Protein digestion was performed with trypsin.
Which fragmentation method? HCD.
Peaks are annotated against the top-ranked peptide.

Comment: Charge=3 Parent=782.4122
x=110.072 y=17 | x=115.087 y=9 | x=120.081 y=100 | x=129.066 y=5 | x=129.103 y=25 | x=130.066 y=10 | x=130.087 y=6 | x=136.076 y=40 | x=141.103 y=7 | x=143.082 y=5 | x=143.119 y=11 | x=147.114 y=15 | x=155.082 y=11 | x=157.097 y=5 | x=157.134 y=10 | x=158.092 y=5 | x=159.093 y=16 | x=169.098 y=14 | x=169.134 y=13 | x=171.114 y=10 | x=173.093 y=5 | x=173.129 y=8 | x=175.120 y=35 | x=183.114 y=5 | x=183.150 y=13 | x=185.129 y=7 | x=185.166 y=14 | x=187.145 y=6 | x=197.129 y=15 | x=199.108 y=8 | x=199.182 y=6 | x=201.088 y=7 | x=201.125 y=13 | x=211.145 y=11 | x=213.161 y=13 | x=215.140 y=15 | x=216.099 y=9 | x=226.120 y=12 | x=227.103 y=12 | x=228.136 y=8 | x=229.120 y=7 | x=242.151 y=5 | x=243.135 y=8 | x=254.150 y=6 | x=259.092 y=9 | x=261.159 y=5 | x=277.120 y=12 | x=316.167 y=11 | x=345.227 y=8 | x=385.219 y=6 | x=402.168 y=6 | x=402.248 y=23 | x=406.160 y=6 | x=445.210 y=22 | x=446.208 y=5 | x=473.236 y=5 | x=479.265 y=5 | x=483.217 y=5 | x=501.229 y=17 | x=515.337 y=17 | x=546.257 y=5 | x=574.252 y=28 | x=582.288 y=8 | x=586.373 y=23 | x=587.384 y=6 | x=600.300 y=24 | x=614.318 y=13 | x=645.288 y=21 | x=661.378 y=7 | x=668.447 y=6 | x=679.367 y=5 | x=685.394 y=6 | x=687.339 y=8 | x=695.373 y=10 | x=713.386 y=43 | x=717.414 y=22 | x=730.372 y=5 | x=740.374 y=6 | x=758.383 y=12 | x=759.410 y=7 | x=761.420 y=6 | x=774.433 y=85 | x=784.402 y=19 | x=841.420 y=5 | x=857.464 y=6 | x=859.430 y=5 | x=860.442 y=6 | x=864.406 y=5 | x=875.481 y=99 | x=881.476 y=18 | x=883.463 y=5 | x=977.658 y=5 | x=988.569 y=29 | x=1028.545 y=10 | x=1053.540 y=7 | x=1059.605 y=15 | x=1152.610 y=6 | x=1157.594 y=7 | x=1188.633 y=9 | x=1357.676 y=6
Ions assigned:
y1: 175.12
y3: 345.23
y4: 402.25
y5: 515.34
y6: 586.37
y7: 717.41
y8: 774.43
y9: 875.48
y10: 988.57
y11: 1059.61
y12: 1188.63
b2: 157.10
b5: 501.23
b6: 600.30
b7: 713.39
b9: 881.48
b10: 1028.55
b11: 1157.59
b13: 1357.68
y1-NH3: 158.09
y4-NH3: 385.22
y9-H2O: 857.46
y15-H2O^2+: 759.41
b3-H2O: 226.12
b5-H2O: 483.22
b6-H2O: 582.29
b7-H2O: 695.37
a2: 129.10
a5: 473.24
a7: 685.39
internal-PA-CO: 141.10
internal-IG-CO: 143.12
internal-AI-CO: 157.13
internal-PA: 169.10
internal-IG: 171.11
internal-EA-CO: 173.09
internal-IP-CO: 183.15
internal-AI: 185.13
internal-VI-CO: 185.17
internal-IT-CO: 187.15
internal-IT-H2O: 197.13
internal-EA: 201.09
internal-EV-CO: 201.13
internal-IP: 211.15
internal-VI: 213.16
internal-IT: 215.14
internal-SQ: 216.10
internal-IGG: 228.14
internal-EV: 229.12
internal-AIG: 242.15
internal-EE: 259.09
internal-FE: 277.12
internal-PAF: 316.17
internal-FEE: 406.16
internal-PAFE: 445.21
internal-PAFEE: 574.25
internal-PAFEEA: 645.29
immonium F: 120.08
Top candidate: VGSQEVIPAFEEAITGMAIGGIR (0.99)
Mods: none
Formula: C103H169N27O33S
Theoretical neutral mass: 2344.2097 Da
Mass error: +2.2 ppm
Bond coverage: 17 of 22
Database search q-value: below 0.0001
Precursor neutral mass: 2344.215 Da
Residues the ladder does not order: V1-G2, S3-E5, P8-A9, G21-I22